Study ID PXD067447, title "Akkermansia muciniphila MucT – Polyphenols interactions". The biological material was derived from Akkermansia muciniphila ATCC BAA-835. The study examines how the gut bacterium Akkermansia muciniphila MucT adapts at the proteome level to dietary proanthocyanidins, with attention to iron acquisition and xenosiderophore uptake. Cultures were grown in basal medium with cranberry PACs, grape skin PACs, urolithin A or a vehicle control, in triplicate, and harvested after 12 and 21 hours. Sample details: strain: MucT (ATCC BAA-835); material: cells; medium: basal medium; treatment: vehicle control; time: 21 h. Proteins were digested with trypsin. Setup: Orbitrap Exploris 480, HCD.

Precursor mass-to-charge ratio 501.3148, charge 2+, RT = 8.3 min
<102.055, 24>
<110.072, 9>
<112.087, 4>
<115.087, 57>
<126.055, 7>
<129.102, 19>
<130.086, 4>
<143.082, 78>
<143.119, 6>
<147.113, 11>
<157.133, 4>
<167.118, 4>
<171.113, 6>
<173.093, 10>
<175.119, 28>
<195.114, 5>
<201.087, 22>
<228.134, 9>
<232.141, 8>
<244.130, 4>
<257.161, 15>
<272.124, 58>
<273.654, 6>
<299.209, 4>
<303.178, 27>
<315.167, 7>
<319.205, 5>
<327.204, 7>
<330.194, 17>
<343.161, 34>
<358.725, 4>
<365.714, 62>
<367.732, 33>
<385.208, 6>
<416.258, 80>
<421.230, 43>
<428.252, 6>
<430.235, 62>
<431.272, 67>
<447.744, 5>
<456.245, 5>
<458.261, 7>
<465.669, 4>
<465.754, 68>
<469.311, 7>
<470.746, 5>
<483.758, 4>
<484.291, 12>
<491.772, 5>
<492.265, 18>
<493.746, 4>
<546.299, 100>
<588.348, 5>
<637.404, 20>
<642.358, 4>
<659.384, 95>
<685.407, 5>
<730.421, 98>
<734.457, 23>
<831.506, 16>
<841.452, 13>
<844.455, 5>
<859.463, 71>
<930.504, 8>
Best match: VAPPPAPPKK
Confidence: probable
Other contenders: none
PTMs: none; Calculated mass: 1000.6070 Da; Precursor mass error: +8.1 ppm; Bond coverage: 5 of 9; Protein: TIGR03790 family protein (Amuc_0199, B2UM94); Residues: 503-512; Neutral mass: 1000.615 Da
Fragment matches:
129.102 → y1-H2O
130.086 → y1-NH3
143.119 → a2
147.113 → y1
171.113 → b2
319.205 → y6 2+
367.732 → y7 2+
416.258 → y8 2+
469.311 → y4
637.404 → y6
734.457 → y7
831.506 → y8
Probable co-eluting peptide: AAEALDKAGR (2+), giving b2 143.082, y1 175.119, y2 232.141, b3 272.124, y3 303.178, b4 343.161, y4 431.272, b5 456.245, y5 546.299, y6 659.384, y7 730.421, y8 859.463, y9 930.504